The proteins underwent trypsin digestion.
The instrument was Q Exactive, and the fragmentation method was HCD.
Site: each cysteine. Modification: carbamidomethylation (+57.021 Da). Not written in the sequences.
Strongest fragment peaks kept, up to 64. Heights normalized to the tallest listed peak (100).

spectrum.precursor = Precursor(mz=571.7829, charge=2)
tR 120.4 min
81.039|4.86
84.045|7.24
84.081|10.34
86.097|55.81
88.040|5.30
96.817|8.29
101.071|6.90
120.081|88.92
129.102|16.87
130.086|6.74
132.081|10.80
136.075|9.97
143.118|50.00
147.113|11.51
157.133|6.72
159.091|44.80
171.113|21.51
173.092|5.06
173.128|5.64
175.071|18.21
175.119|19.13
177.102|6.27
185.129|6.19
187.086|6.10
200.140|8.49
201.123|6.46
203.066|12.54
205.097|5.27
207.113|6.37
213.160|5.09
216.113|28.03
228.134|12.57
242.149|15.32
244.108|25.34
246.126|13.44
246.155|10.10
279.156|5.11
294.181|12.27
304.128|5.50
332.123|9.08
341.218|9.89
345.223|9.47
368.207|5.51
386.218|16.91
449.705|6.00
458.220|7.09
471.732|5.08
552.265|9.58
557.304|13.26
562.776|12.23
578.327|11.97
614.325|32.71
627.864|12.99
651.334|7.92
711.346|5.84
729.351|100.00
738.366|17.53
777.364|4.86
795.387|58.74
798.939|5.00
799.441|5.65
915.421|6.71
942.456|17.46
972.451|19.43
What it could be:
1. GLGWN[Deamidated]GPDVAR | almost certain, 99%
Mods: deamidation on N5 | Chemical formula: C50H75N15O16 | Theoretical neutral mass: 1141.5516 Da | Precursor error: -0.3 ppm | Intensity explained: 49% | Bonds covered: 8 of 10 | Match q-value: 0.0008 | Neutral mass: 1141.551 Da
Peak identities: 86.097 (L/I immonium); 88.040 (D immonium); 143.118 (a(2)+); 159.091 (W immonium); 171.113 (b(2)+); 175.119 (y(1)+); 200.140 (a(3)+); 216.113 (int. GW-CO); 228.134 (b(3)+); 244.108 (int. GW); 246.155 (y(2)+); 279.156 (y(5)++); 345.223 (y(3)+); 449.705 (y(8)-NH3++); 458.220 (y(8)++); 557.304 (y(5)+); 562.776 (parent-H2O++); 614.325 (y(6)+); 711.346 (y(7)-H2O+); 729.351 (y(7)+); 915.421 (y(8)+); 972.451 (y(9)+)